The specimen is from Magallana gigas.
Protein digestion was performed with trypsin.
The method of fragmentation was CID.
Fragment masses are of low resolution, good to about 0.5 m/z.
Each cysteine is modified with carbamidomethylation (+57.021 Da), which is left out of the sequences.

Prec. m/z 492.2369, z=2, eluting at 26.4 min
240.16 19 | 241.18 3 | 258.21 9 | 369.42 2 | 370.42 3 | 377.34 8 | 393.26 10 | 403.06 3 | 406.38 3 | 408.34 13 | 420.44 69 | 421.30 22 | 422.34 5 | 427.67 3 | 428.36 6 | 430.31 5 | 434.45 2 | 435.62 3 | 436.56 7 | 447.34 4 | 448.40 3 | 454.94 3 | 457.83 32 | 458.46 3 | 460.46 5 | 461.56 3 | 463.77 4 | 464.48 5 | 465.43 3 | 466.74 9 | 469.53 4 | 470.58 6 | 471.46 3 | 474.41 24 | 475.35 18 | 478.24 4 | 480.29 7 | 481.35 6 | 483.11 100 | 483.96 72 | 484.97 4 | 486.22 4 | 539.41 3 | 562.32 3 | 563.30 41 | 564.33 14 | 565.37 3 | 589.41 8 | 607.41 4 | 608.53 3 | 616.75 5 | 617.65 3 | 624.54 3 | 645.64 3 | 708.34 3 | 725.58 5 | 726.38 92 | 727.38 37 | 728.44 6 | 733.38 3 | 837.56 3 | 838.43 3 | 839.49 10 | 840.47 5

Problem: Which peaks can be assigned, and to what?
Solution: 240.16 is b3-H2O | 258.21 is b3 | 377.34 is y3 | 393.26 is a4 | 420.44 is y7++ | 421.30 is b4 | 422.34 is b4 13C | 474.41 is b5-H2O or y4-H2O | 483.11 is p-H2O++ | 563.30 is y5 | 564.33 is y5 13C | 589.41 is b6-H2O | 607.41 is b6 | 726.38 is y6 | 727.38 is y6 13C | 837.56 is b8 | 839.49 is y7 | 840.47 is y7 13C

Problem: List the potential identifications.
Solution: GSIYADTEK [highly likely, 90%]; else GSIYEDATK [less likely, 5%]

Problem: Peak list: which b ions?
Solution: b3, b4, b6 and b8.

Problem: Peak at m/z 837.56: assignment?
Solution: m/z 837.56 represents b8, namely the first 8 residues (GSIYADTE), charge 1+.

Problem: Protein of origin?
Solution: Glucose dehydrogenase [acceptor] (CGI_10007098, K1QUE1), residues 693 to 701 (shared; other genes: 2).

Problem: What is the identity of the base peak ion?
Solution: Identity of m/z 483.11: p-H2O++ - the whole peptide after loss of water.